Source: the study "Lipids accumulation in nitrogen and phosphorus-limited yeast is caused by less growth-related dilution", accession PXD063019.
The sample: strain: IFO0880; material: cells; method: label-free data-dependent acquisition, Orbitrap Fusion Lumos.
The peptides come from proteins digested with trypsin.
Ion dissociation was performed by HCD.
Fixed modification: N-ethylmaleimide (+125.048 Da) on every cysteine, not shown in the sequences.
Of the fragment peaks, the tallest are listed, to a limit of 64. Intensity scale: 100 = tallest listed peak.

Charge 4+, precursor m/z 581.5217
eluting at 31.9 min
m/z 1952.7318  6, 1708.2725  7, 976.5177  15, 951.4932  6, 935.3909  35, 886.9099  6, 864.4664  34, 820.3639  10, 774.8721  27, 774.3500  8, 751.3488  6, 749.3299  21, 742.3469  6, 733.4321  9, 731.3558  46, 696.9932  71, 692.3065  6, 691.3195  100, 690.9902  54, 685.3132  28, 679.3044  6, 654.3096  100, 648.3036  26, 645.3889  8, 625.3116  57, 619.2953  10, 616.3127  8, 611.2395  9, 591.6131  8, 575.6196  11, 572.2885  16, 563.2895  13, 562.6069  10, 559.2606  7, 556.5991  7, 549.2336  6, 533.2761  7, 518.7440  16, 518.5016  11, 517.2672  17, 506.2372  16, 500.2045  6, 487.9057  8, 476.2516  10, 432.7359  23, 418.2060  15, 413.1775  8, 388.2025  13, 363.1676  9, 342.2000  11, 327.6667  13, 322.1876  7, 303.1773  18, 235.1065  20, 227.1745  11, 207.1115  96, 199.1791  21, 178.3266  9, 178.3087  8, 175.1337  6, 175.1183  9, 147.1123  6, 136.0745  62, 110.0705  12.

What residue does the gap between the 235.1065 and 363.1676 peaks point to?
Gap 128.0611: glutamine (Q), residue mass 128.0586.

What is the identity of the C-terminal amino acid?
Arginine (R)

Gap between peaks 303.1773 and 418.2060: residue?
The peaks are 115.0287 apart, matching aspartate (D) with residue mass 115.0269.

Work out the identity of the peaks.
y1 +R 175.1183, y3 +GA 303.1773, y4 +D 418.2060, y5 +V 517.2672, y6^2 +H 327.6667, y8 +PI 864.4664, y8^2 432.7359, y9 +S 951.4932, y9^2 476.2516, y10^2 +N 533.2761, y11^3 +P 388.2025, y12^2 +S 625.3116, y14^2 +PD 731.3558, y14^3 487.9057, y15^2 +S 774.8721, y16^3 +H 562.6069, y17^2 +S 886.9099, y17^3 591.6131, y19^3 +ST 654.3096, y20^3 +Q 696.9932, y21^3 +Y 751.3488, b2 +AY 235.1065, b3 +Q 363.1676, y12-H2O^2 616.3127, a2 207.1115, internal STSH 413.1775, immonium H 110.0705, immonium Y 136.0745

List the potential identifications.
1. AYQSTSHSPDSPNSPIHVDGAR (confidence 99%)

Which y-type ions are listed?
y1, y3, y4, y5, y6, y8, y9, y10, y11, y12, y14, y15, y16, y17, y19, y20 and y21.

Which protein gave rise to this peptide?
FGENESH: predicted gene_2.151 protein (FGENESH: predicted gene_2.151, A0A0K3CD60, Rhodotorula toruloides), residues 46 to 67; number of other genes with the same peptide: 1.

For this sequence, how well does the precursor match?
Calculated m/z 581.5229 implies an error of -2.1 ppm.

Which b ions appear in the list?
b2 and b3.